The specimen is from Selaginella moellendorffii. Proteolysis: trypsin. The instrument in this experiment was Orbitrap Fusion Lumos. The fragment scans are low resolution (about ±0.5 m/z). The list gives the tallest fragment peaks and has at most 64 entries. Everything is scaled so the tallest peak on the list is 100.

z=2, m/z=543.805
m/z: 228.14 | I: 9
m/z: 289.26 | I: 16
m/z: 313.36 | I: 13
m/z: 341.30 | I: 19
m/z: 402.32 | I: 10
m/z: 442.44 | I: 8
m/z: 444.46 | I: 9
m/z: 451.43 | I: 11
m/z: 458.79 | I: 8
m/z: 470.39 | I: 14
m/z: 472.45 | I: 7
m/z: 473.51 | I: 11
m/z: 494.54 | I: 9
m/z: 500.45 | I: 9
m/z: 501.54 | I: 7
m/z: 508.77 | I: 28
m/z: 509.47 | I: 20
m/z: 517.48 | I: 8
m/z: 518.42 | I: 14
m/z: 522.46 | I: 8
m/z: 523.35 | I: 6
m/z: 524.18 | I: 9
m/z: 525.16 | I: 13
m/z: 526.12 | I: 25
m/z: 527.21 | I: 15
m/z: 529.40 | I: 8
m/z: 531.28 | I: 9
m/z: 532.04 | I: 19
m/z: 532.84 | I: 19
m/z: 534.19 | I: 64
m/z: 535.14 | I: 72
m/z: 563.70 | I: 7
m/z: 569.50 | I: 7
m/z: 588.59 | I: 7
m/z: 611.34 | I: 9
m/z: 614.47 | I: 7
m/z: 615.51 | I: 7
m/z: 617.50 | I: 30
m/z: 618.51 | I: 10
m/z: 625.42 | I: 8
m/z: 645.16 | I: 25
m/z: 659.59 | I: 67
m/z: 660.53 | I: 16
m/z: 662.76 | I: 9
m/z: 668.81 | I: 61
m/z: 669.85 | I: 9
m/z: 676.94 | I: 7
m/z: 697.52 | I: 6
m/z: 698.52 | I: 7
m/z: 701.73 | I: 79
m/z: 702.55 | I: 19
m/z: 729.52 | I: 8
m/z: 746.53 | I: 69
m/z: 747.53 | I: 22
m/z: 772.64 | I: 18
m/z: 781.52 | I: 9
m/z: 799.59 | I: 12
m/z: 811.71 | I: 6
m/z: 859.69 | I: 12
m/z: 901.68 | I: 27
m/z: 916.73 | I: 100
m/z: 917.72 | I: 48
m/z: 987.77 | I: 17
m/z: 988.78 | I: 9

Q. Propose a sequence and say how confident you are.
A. VAGLEVEIEK [almost certain, 99%]

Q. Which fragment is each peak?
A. b3 228.14; a4 313.36; b4 341.30; a5 442.44; b5 470.39; y9 2+ 494.54; y4-H2O 500.45; y4 518.42; precursor-H2O 2+ 535.14; b6 569.50; y5 617.50; y5 13C 618.51; b7 698.52; y6-NH3 729.52; y6 746.53; y6 13C 747.53; b8 811.71; y7 859.69; y8 916.73; y8 13C 917.72; y9 987.77; y9 13C 988.78

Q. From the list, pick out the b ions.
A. b3, b4, b5, b6, b7 and b8.